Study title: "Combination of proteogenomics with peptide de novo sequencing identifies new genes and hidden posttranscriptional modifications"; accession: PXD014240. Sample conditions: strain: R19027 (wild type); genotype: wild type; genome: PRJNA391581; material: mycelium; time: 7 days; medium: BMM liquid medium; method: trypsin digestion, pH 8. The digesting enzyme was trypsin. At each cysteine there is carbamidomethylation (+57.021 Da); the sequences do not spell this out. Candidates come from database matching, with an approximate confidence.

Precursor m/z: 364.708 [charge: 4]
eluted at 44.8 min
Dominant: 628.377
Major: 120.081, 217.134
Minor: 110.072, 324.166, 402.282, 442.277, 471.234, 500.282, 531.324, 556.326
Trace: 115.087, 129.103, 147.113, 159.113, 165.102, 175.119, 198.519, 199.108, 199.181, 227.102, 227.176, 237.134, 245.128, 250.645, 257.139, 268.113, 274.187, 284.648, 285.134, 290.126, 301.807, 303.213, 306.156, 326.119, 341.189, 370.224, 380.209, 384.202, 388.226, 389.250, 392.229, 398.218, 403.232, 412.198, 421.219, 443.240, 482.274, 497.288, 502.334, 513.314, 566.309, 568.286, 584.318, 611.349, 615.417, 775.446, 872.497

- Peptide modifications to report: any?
  No reportable modification.

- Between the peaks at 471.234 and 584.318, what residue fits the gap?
  They sit 113.084 apart, and that matches leucine or isoleucine (L/I) (residue mass 113.084).

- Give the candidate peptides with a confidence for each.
  SVHFLPFPEVRK (0.99)

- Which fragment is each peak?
  147.113 [y1], 303.213 [y2], 402.282 [y3], 531.324 [y4], 628.377 [y5], 775.446 [y6], 388.226 [y6²⁺], 872.497 [y7], 324.166 [b3], 471.234 [b4], 584.318 [b5], 341.189 [b6²⁺], 129.103 [y1-H2O], 513.314 [y4-H2O], 611.349 [y5-NH3], 306.156 [b3-H2O], 566.309 [b5-H2O], 159.113 [a2], 443.240 [a4], 556.326 [a5], 199.108 [internal PE-CO], 217.134 [internal PF-CO], 227.102 [internal PE], 237.134 [internal VH], 245.128 [internal PF], 257.139 [internal HF-CO], 285.134 [internal HF], 384.202 [internal VHF], 398.218 [internal HFL], 482.274 [internal PEVR], 497.288 [internal VHFL], 110.072 [immonium H], 120.081 [immonium F]